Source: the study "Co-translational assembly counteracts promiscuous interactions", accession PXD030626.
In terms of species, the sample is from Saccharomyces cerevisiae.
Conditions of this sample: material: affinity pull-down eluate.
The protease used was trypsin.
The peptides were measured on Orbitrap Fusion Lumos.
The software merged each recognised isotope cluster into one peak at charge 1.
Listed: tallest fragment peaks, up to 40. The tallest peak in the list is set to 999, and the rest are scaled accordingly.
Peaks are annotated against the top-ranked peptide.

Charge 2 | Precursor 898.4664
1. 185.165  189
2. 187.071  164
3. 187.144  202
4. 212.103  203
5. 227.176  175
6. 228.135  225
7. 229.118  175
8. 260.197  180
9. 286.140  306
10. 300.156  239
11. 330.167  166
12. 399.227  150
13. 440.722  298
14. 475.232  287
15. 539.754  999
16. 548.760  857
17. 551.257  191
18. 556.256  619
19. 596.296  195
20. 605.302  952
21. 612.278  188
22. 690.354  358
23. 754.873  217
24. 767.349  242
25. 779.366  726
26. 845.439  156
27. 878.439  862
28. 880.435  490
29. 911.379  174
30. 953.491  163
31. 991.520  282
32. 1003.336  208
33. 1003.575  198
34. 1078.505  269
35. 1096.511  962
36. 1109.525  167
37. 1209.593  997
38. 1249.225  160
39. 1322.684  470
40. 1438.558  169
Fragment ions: 556.256 -> b5, 767.349 -> b7, 880.435 -> b8, 440.722 -> b8^2+, 1096.511 -> b10, 548.760 -> b10^2+, 1209.593 -> b11, 605.302 -> b11^2+, 1322.684 -> b12, 690.354 -> b13^2+, 754.873 -> b14^2+, 399.227 -> y4-18, 475.232 -> b9-18^2+, 1078.505 -> b10-18, 539.754 -> b10-18^2+, 596.296 -> b11-18^2+, 187.071 -> internal GE, 212.103 -> internal PN, 227.176 -> internal LI, 228.135 -> internal NL, 229.118 -> internal EV, 286.140 -> internal GEV, 300.156 -> internal IGE, 330.167 -> internal LSE
Assignment: M[Oxidation]HTVAPNLSELIGEVIG
Est. probability: 98%
PTMs: oxidation on M1
Formula: C78H130N20O26S
Matched intensity: 70%
Backbone bonds with an ion: 8 of 16
From protein: Nucleolar protein 56 (NOP56, Q12460)
Protein positions: 296-312
Species: Saccharomyces cerevisiae
Measured neutral mass: 1794.918 Da
Cleavage: one end was not made by the enzyme
Order not shown by the fragments: M1-A5, P6-N7, S9-E10, V15-G17